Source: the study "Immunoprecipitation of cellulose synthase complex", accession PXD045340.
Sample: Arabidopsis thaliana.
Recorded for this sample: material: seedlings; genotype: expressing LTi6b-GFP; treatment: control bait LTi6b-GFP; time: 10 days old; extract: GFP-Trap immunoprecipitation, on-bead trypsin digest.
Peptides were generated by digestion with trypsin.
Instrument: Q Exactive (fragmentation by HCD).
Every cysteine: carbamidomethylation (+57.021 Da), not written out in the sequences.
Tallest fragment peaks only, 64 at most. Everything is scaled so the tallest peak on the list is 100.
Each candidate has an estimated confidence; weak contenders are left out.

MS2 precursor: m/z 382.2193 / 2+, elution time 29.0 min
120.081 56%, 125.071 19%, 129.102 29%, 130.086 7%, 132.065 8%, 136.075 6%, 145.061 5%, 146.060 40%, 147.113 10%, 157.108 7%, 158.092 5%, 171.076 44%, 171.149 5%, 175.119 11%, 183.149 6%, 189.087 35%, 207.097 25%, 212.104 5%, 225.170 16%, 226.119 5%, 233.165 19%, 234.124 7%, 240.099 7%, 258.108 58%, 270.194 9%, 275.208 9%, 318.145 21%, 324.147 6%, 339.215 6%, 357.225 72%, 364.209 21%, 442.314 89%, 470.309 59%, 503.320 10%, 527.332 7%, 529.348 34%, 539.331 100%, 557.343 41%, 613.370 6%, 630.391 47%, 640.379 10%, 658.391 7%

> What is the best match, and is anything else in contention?
RISISTS
Probability: 0.98
Alternatives: none in contention

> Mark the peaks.
m/z 539.331: b5-H2O
m/z 442.314: a4
m/z 357.225: b3
m/z 470.309: b4
m/z 630.391: a6
m/z 557.343: b5
m/z 189.087: y2-H2O
m/z 529.348: a5
m/z 207.097: y2
m/z 640.379: b6-H2O
m/z 270.194: b2
m/z 658.391: b6
m/z 339.215: b3-H2O

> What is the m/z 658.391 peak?
That's b6 at m/z 658.391, in other words the first 6 residues (RISIST), charge 1+.